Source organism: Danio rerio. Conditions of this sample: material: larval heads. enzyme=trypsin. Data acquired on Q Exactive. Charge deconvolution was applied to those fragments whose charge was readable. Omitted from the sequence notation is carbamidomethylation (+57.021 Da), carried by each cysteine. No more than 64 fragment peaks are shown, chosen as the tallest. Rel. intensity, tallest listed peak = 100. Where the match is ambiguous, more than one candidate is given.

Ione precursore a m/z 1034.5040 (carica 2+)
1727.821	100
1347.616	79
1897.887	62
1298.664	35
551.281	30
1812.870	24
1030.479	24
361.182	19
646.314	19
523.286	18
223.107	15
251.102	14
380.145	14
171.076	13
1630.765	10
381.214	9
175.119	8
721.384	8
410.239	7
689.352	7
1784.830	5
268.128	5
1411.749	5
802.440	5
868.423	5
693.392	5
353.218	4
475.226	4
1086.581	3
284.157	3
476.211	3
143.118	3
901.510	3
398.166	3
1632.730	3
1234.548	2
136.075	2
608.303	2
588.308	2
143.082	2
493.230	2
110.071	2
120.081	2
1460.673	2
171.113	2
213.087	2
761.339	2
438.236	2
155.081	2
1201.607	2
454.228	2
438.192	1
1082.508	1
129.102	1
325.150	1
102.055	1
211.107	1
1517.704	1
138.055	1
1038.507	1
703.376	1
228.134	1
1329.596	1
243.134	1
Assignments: 175.119 (y(1)); 361.182 (y(3)); 476.211 (y(4)); 646.314 (y(6)); 761.339 (y(7)); 1030.479 (y(10)); 1347.616 (y(13)); 1517.704 (y(15)); 1630.765 (y(16)); 1727.821 (y(17)); 1784.830 (y(18)); 1897.887 (y(19)); 171.113 (b(2)); 284.157 (b(3)); 438.236 (b(5)); 551.281 (b(6)); 608.303 (b(7)); 721.384 (b(8)); 1329.596 (y(13)-H2O); 703.376 (b(8)-H2O); 143.118 (a(2)); 410.239 (a(5)); 523.286 (a(6)); 693.392 (a(8)); 143.082 (internal P[+15.9949]G-CO); 155.081 (internal GP); 171.076 (internal P[+15.9949]G); 211.107 (internal PP[+15.9949]); 268.128 (internal P[+15.9949]GP); 325.150 (internal GPP[+15.9949]G); 381.214 (internal LP[+15.9949]GP); 454.228 (internal P[+15.9949]GLP[+15.9949]G); 102.055 (imm E); 120.081 (imm F)
Match: GLP[+15.9949]GPP[+15.9949]GLP[+15.9949]GFP[+15.9949]GVDGIDGER (confidence 75%)
Observed mass: 2066.993 Da